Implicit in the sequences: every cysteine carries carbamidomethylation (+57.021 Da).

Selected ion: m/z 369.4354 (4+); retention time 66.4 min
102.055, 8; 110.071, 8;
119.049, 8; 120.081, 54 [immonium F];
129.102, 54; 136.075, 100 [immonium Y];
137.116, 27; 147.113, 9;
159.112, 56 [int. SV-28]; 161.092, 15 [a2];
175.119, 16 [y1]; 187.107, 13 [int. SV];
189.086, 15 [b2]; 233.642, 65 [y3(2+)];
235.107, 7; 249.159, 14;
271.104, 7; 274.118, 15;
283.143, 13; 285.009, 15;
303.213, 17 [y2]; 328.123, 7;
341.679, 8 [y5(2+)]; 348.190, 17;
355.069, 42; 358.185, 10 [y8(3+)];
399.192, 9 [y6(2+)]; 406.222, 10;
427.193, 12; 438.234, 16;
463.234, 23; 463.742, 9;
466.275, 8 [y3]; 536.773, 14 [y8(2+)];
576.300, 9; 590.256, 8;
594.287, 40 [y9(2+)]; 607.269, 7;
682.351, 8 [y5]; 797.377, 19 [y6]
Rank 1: TSVDFKDTDYKR
Conf.: 99%
PTMs: none; Molecular formula: C64H99N17O23; Error: +1.7 ppm; Share of listed intensity explained: 58%; Neutral mass: 1473.712 Da

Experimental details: The origin of the sample is Homo sapiens. FFPE tissue protein extraction, Super-SILAC heavy reference spike-in, FASP digestion, strong anion exchange (SAX) fractionation into six fractions, LC-MS/MS on Q Exactive. The sample was digested using trypsin. Acquired with HCD fragmentation.